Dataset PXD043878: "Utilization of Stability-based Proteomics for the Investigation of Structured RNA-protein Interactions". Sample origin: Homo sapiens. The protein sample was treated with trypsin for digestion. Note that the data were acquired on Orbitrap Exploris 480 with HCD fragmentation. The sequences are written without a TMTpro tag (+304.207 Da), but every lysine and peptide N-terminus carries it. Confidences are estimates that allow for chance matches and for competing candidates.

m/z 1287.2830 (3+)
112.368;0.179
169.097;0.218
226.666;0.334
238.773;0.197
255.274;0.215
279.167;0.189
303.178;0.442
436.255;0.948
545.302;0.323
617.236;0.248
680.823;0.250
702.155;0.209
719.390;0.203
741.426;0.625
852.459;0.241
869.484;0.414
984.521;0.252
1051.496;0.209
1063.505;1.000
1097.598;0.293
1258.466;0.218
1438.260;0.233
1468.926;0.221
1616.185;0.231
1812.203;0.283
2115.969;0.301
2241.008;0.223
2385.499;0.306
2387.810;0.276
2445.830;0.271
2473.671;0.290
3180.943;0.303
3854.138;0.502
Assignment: MPGQTEDPAELMLENYDTM[Oxidation]YLLDQPVLEQR, probability 0.50; or MPGQTEDPAELM[Oxidation]LENYDTMYLLDQPVLEQR, probability 0.40
Too few site-determining ions to place the modification firmly.
Source protein: Ribosomal biogenesis protein LAS1L (LAS1L, Q9Y4W2); Taxon: Homo sapiens; Observed mass: 3858.827 Da
Matched peaks (first sequence):
b7: 1063.505
b1: 436.255
y6: 741.426
y2: 303.178
y7: 869.484
y4: 545.302
y9: 1097.598
y8: 984.521
y7-17: 852.459
int. PA: 169.097